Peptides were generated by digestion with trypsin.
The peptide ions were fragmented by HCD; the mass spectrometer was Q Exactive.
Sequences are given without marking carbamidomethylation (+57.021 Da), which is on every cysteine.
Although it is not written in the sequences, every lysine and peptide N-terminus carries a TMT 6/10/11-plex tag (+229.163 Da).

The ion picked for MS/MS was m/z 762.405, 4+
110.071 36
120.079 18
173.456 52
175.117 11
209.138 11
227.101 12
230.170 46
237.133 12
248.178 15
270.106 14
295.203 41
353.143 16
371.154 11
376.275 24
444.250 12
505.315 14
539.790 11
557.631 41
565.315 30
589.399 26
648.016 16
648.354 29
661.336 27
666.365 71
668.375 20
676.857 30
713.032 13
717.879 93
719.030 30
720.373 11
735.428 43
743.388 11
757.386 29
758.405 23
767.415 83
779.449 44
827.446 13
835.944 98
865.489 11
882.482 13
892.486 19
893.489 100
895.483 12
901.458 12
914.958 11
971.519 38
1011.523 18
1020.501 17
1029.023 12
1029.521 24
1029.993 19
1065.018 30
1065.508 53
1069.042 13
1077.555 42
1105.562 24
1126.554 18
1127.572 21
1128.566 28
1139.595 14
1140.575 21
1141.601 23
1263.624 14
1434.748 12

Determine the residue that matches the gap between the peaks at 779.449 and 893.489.
The difference is 114.040, which corresponds to asparagine (N), residue mass 114.043.

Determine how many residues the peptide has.
23 residues.

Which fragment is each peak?
* 175.12 = y1 +R
* 589.40 = y3 +GK
* 295.20 = y3(2+)
* 539.79 = y7(2+)
* 661.34 = y9(2+) +NE
* 1434.75 = y10 +L
* 717.88 = y10(2+)
* 767.42 = y11(2+) +V
* 835.94 = y12(2+) +H
* 557.63 = y12(3+)
* 892.49 = y13(2+) +I
* 971.52 = y15(2+) +GT
* 648.02 = y15(3+)
* 1029.02 = y16(2+) +D
* 1077.56 = y17(2+) +P
* 565.32 = b3 +ATY
* 666.37 = b4 +T
* 779.45 = b5 +L
* 893.49 = b6 +N
* 1105.56 = b8 +PD
* 1263.62 = b10 +GT
* 757.39 = b12(2+) +IH
* 1128.57 = b18(2+)
* 758.41 = y11-H2O(2+)
* 1020.50 = y16-NH3(2+)
* 1069.04 = y17-NH3(2+)
* 648.35 = b4-H2O
* 865.49 = a6
* 209.14 = int. HV-CO
* 237.13 = int. HV
* 270.11 = int. PDG
* 371.15 = int. PDGT
* 110.07 = Imm-H
* 230.17 = tag ion
* 1029.52 = y16(2+)+i

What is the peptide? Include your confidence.
ATYTLNPDGTIHVLNETWSN(deam)GKR - secure